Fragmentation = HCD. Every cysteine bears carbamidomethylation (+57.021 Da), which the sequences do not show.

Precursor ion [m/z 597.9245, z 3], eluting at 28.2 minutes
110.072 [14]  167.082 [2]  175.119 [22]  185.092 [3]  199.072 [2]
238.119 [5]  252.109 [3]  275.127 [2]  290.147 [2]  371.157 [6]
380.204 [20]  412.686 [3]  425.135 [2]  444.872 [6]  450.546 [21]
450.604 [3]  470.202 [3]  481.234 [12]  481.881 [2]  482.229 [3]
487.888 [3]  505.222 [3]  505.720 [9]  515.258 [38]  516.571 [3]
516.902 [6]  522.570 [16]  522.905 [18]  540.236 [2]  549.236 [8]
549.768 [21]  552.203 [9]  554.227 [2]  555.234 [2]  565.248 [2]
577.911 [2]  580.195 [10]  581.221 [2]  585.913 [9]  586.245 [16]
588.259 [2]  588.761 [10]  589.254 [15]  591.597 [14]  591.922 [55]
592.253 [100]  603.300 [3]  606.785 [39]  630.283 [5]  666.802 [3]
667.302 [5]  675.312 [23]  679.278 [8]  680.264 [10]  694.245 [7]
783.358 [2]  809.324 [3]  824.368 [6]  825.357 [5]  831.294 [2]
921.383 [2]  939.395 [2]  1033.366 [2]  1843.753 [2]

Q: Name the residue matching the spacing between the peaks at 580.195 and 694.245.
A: For a gap of 114.050, the match is asparagine (N), with residue mass 114.043.

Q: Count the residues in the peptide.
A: The peptide has 14 residues.

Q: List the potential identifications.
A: {"[Gln->pyro-Glu]-QDSEHNHSDRNWQR": "99%"}

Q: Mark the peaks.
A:
110.072 imm(H)
175.119 y1
199.072 a2
252.109 HN internal
380.204 y5++
425.135 b4-H2O
481.234 y7++
522.570 y12+++
522.905 y12+++ 13C
549.768 y8++
552.203 a5
580.195 b5
591.922 precursor-H2O+++
592.253 precursor-NH3+++
603.300 y4
606.785 y9++
666.802 y10-NH3++
667.302 y10-NH3++ 13C
675.312 y10++
694.245 b6
783.358 y12++
809.324 b13++
831.294 b7
1033.366 b9